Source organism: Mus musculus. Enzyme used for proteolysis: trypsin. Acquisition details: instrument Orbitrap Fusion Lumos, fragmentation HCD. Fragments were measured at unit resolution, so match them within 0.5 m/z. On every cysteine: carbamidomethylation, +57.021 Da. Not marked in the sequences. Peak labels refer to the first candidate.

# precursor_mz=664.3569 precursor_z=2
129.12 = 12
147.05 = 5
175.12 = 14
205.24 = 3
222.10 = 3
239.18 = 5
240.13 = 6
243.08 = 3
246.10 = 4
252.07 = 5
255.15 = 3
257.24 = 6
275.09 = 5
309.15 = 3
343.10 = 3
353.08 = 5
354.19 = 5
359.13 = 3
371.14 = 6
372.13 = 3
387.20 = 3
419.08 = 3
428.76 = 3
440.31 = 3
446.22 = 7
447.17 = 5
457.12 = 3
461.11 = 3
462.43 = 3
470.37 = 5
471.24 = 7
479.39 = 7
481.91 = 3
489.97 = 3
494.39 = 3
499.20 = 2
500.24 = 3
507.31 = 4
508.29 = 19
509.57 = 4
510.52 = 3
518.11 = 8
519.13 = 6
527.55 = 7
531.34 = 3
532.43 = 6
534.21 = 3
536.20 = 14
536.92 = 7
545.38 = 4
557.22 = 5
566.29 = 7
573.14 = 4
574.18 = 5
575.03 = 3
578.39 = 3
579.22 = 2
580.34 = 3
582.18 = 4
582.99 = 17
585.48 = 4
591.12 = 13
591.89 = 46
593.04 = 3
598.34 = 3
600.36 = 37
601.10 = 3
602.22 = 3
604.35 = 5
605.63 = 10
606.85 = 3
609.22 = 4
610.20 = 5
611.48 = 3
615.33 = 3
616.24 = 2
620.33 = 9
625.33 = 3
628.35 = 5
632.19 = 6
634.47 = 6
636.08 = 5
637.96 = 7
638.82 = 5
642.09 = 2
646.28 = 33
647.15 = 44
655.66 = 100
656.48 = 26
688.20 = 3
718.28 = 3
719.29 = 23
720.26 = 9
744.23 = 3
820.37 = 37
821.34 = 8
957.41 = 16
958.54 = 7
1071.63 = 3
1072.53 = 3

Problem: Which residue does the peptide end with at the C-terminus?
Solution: Arginine (R).

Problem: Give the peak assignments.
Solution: 175.12 y1+ | 239.18 b2-H2O+ | 240.13 b2-NH3+ | 246.10 y2+ | 257.24 b2+ | 343.10 a3+ | 353.08 b3-H2O+ | 359.13 y3+ | 371.14 b3+ | 446.22 y4+ | 508.29 b4+ | 536.20 y10++ | 545.38 y5+ | 591.12 b5-H2O+ | 600.36 y11++ | 609.22 b5+ | 655.66 parent-H2O++ | 719.29 y7+ | 720.26 y7+ 13C | 820.37 y8+ | 821.34 y8+ 13C | 957.41 y9+ | 958.54 y9+ 13C

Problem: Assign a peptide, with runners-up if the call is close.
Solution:
1. KQNHTSSVSIAR	99%

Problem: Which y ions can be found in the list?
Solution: y1, y2, y3, y4, y5, y7, y8, y9, y10 and y11.

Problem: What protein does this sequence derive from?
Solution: Echinoderm microtubule-associated protein-like 4 (Eml4, Q3UMY5), residues 92 to 103.

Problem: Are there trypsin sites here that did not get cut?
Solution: Cleavage did not occur after K1; the total is 1.